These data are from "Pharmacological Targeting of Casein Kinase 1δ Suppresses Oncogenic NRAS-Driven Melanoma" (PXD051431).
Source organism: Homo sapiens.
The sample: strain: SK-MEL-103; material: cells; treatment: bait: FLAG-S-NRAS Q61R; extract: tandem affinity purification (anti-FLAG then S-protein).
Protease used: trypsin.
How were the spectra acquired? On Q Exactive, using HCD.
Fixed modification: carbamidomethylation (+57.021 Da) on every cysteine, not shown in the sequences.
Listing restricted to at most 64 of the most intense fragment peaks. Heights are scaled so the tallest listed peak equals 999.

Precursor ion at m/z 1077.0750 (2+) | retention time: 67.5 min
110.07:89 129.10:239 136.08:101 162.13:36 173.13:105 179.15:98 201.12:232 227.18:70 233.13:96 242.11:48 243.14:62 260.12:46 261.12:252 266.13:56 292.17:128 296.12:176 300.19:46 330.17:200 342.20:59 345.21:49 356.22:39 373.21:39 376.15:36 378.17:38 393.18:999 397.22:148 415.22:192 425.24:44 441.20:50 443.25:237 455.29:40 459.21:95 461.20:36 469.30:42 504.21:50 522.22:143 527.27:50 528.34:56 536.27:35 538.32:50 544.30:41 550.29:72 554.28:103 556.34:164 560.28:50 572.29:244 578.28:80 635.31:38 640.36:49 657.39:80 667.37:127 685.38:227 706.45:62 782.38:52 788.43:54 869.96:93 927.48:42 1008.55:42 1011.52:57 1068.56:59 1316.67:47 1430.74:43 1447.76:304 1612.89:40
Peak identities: 397.22: y(3) +HQL | 782.38: y(6) +EQQ | 1008.55: y(8) +LL | 1447.76: y(12) | 788.43: y(13)^2+ +K | 869.96: y(14)^2+ +Y | 927.48: y(15)^2+ +D | 201.12: b(2) +SI | 300.19: b(3) +V | 415.22: b(4) +D | 578.28: b(5) +Y | 1011.52: b(17)^2+ | 243.14: y(2)-17 | 1430.74: y(12)-17 | 560.28: b(5)-18 | 173.13: a(2) | 550.29: a(5) | 1068.56: prec-17^2+ | 342.20: int. LDL | 356.22: int. LLE | 378.17: int. VDY | 455.29: int. LDLL | 110.07: immonium H | 136.08: immonium Y
Matches:
- SIVDYKPNLDLLEQQHQL 99%
Modified residues: none
Elemental formula: C96H153N25O31
Monoisotopic mass: 2152.1164 Da
Backbone bonds with an ion: 9 of 17
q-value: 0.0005
Protein: Alpha-actinin-4 (ACTN4, O43707)
Protein positions: 696-713
Taxon: Homo sapiens
Precursor neutral mass: 2152.135 Da
Termini: one end was not made by the enzyme